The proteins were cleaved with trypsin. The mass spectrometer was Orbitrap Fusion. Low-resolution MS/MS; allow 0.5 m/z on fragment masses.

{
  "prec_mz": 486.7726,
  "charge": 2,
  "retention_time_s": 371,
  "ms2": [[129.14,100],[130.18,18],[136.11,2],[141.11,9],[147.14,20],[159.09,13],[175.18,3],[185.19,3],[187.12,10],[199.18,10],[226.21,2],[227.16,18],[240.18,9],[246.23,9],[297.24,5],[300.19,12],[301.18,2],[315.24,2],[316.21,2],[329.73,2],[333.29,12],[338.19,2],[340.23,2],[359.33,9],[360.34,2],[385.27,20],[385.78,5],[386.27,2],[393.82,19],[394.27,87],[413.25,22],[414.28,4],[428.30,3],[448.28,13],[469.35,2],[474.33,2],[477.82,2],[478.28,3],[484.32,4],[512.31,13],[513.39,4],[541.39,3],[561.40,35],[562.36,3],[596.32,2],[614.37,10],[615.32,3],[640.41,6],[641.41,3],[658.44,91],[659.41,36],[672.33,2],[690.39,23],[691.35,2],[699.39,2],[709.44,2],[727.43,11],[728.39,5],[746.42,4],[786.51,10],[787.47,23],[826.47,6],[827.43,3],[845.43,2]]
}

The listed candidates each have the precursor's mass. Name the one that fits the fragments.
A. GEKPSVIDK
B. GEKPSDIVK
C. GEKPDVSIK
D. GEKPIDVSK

B - GEKPSDIVK.

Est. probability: 0.99
Explained peaks:
ion	m/z
y1	147.14
y2	246.23
y3	359.33
y4	474.33
y5	561.40
y6	658.44
y7	786.51
y7^2+	393.82
b2	187.12
b3	315.24
b6	614.37
b7	727.43
b8	826.47
y1-H2O	129.14
y6-H2O	640.41
b3-H2O	297.24
b6-H2O	596.32
b7-H2O	709.44
a2	159.09
a7	699.39
y3 M+1	360.34
y5 M+1	562.36
b6 M+1	615.32
y6 M+1	659.41
b7 M+1	728.39
b8 M+1	827.43